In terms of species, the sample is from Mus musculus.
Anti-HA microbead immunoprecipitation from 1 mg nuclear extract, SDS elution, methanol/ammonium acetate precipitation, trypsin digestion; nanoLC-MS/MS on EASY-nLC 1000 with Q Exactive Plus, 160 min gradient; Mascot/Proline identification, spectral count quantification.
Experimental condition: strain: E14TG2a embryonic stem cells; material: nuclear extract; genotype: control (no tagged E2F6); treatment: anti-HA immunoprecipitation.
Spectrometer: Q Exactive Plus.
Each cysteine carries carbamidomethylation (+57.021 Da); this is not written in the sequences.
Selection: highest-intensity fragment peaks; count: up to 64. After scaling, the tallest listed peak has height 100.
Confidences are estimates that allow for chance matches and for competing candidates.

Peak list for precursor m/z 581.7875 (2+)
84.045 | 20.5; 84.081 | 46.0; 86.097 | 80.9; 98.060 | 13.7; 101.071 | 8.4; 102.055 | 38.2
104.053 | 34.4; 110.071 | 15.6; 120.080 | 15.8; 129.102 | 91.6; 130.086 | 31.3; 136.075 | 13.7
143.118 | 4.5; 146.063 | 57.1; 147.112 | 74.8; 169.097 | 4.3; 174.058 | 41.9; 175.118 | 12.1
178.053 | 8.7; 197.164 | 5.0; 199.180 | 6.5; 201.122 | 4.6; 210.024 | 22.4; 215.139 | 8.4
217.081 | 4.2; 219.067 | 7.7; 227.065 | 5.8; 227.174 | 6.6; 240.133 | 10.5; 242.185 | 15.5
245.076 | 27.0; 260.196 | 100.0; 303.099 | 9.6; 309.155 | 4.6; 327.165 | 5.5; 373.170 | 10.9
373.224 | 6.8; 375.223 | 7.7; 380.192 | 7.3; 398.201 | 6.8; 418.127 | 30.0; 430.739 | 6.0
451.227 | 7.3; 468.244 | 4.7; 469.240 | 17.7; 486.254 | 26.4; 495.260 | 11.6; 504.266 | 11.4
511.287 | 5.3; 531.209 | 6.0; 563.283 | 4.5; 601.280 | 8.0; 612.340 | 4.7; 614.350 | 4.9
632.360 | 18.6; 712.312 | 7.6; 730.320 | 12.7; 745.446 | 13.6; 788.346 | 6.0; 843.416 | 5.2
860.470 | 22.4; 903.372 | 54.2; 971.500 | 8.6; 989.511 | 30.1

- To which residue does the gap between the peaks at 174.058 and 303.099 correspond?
  A residue mass of 129.043, that of glutamate (E), matches the observed gap of 129.041.

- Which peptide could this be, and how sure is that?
  (ac)-MEDLKEDIK
P(correct): 99%

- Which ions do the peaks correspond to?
  260.196 [y(2)]; 129.102 [y(1)-H2O]; 86.097 [Imm-L/I]; 147.112 [y(1)]; 146.063 [a(1)]; 903.372 [b(7)]; 84.081 [Imm-K-NH3]; 174.058 [b(1)]; 102.055 [Imm-E]; 104.053 [Imm-M]; 130.086 [y(1)-NH3]; 989.511 [y(8)]; 418.127 [b(3)]; 245.076 [int(ED)]; 486.254 [y(4)-H2O]; 860.470 [y(7)]; 84.045 [Imm-E-H2O]; 632.360 [y(5)]; 242.185 [y(2)-H2O]; 745.446 [y(6)]; 495.260 [y(8)^2]; 504.266 [y(4)]; 373.170 [int(KED)]; 303.099 [b(2)]; 971.500 [y(8)-H2O]; 375.223 [y(3)]; 373.224 [y(6)^2]; 788.346 [b(6)]; 430.739 [y(7)^2]; 531.209 [b(4)]; 227.065 [int(ED-H2O)]; 614.350 [y(5)-H2O]; 217.081 [int(ED-CO)]